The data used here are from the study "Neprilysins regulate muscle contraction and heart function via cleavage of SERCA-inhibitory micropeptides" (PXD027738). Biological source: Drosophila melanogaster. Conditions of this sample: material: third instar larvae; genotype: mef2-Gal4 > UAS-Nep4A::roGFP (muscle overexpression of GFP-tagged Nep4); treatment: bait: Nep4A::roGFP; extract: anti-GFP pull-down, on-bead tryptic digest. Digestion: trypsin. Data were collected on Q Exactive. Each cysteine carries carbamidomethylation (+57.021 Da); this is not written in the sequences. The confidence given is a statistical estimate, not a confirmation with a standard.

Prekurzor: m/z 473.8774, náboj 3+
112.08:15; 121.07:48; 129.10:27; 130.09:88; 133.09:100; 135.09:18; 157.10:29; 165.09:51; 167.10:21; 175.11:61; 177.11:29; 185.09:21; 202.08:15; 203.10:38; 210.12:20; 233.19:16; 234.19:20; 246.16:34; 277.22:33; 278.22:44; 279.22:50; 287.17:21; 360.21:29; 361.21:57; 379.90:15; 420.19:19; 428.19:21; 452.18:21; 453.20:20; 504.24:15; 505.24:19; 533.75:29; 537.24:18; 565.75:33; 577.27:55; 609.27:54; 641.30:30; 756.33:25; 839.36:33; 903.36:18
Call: TTSGGIM[+15.9949]DHEEAR
Probability: 0.99
Bonds covered: 8 of 12
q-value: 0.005
Specificity: one end was not made by the enzyme
Order not shown by the fragments: G5-I6, A12-R13
Fragment assignments:
175.11 → a_2
577.27 → y_11-64^2
609.27 → y_11^2
203.10 → b_2
246.16 → y_2
839.36 → y_7-64
565.75 → y_10^2
641.30 → y_5
533.75 → y_10-64^2
756.33 → y_6
185.09 → b_2-18
452.18 → y_7^2
420.19 → y_7-64^2
505.24 → y_9-64^2
537.24 → y_9^2
903.36 → y_7
504.24 → y_4
202.08 → int(SGG)